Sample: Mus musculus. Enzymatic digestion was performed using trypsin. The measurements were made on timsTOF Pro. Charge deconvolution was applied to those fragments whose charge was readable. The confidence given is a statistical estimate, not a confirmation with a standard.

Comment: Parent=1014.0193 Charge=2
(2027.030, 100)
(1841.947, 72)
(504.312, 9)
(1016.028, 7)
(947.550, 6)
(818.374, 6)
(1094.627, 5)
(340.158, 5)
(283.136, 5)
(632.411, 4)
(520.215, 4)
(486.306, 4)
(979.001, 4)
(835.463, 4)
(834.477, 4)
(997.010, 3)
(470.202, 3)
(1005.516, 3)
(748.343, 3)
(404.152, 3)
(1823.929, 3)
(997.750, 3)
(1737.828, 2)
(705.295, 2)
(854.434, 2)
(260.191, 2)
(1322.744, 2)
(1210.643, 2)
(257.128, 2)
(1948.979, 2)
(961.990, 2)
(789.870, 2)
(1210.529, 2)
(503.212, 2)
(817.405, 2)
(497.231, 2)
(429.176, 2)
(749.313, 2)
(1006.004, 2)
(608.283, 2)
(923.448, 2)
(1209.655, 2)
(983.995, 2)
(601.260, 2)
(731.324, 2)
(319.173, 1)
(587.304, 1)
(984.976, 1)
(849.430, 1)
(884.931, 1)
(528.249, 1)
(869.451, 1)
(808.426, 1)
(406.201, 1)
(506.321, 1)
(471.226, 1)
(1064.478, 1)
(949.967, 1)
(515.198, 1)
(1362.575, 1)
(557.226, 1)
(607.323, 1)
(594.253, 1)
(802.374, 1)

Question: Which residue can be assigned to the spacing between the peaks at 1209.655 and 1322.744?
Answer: The match is leucine or isoleucine (L/I): gap 113.089, residue mass 113.084.

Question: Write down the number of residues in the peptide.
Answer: 18 residues.

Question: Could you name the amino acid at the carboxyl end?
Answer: Lysine (K)

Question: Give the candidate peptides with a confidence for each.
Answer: ANPGFSMLDFLSDKPFIK 0.99

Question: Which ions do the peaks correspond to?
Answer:
ion	m/z
y4	504.312
y5	632.411
y7	834.477
y8	947.550
y9	1094.627
y10	1209.655
y11	1322.744
y16	1841.947
b3	283.136
b4	340.158
b7	705.295
b8	818.374
y4-H2O	486.306
y16-H2O	1823.929
b5-NH3	470.202
b6-NH3	557.226
b15-NH3²⁺	802.374
p-NH3²⁺	1005.516
p	2027.030

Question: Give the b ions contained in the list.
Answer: b3, b4, b7 and b8.

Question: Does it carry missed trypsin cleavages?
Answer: No, none.

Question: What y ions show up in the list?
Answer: y4, y5, y7, y8, y9, y10, y11 and y16.

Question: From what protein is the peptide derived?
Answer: Adipocyte plasma membrane-associated protein (Apmap, Q9D7N9), residues 324 to 341.